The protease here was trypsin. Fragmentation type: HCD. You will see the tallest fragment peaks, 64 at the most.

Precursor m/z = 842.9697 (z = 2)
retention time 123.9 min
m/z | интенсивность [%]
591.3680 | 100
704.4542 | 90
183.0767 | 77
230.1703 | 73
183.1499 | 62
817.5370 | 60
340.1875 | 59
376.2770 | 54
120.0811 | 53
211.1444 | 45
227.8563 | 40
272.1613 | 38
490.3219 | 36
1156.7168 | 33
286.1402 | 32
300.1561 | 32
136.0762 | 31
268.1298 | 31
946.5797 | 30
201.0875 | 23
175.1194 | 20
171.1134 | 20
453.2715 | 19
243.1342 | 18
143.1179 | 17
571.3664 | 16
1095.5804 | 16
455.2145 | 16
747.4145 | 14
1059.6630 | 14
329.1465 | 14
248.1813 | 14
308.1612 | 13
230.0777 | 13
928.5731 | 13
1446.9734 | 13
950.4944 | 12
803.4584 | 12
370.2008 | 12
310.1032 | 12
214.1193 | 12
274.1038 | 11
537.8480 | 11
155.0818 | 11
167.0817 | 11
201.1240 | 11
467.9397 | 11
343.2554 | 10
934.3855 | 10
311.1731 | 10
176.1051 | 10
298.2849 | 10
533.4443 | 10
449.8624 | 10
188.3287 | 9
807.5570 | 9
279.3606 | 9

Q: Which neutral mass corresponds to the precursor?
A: The expression (m/z − 1.00728) × 2 evaluates to 1683.925 Da.

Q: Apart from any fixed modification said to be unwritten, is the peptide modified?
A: Yes - acetylation on the N-terminus and a TMT 6/10/11-plex tag on K13.

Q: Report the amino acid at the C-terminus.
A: K (lysine).

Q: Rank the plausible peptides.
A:
1. [Acetyl]-SAVNDPLELLTNK[TMT6plex] 0.99

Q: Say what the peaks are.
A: 376.2770 = y1, 490.3219 = y2, 591.3680 = y3, 704.4542 = y4, 817.5370 = y5, 946.5797 = y6, 1059.6630 = y7, 1156.7168 = y8, 201.0875 = b2, 300.1561 = b3, 928.5731 = y6-H2O, 183.0767 = b2-H2O, 272.1613 = a3, 143.1179 = int. AV-CO, 171.1134 = int. AV, 183.1499 = int. PL-CO, 211.1444 = int. PL, 214.1193 = int. VN, 230.0777 = int. ND, 243.1342 = int. LE, 329.1465 = int. VND, 340.1875 = int. PLE, 453.2715 = int. PLEL, 455.2145 = int. DPLE, 230.1703 = cleaved tag

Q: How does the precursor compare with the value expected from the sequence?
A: From the calculated m/z, 842.9696, an error of +0.1 ppm follows.

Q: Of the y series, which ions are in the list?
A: y1, y2, y3, y4, y5, y6, y7 and y8.

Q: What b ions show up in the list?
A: b2 and b3.

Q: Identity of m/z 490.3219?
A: The ion y2 accounts for m/z 490.3219: the last 2 residues (NK), charge 1+.